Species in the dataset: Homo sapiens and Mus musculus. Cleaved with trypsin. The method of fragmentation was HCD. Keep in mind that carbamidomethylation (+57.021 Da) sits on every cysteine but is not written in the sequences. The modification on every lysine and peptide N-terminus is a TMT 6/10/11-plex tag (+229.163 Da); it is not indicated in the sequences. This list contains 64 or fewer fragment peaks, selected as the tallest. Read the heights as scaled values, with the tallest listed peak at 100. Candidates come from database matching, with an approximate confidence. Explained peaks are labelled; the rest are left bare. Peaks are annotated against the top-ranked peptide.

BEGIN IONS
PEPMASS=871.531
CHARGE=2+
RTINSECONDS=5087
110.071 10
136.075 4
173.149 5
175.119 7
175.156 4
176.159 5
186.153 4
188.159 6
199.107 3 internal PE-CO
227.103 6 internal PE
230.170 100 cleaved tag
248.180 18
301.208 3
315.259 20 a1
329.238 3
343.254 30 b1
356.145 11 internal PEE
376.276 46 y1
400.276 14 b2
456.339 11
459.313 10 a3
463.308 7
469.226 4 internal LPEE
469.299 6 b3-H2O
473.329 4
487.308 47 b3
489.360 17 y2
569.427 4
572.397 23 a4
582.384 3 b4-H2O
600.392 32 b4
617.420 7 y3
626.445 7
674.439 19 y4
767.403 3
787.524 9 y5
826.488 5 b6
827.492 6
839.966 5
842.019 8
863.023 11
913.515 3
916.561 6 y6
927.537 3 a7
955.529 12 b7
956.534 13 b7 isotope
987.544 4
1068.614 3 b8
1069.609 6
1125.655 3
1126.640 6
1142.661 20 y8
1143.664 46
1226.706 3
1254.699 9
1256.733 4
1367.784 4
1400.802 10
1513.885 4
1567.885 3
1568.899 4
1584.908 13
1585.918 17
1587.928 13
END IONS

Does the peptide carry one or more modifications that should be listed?
No, none to report.

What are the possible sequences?
LGSLPEEIGQLK
Confidence in the match: secure
Alternatives: none

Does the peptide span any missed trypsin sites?
Count: 0.

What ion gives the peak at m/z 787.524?
At m/z 787.524: y5, corresponding to the last 5 residues (IGQLK), charge 1+.

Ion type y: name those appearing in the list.
y1, y2, y3, y4, y5, y6 and y8.

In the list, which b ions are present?
b1, b2, b3, b4, b6, b7 and b8.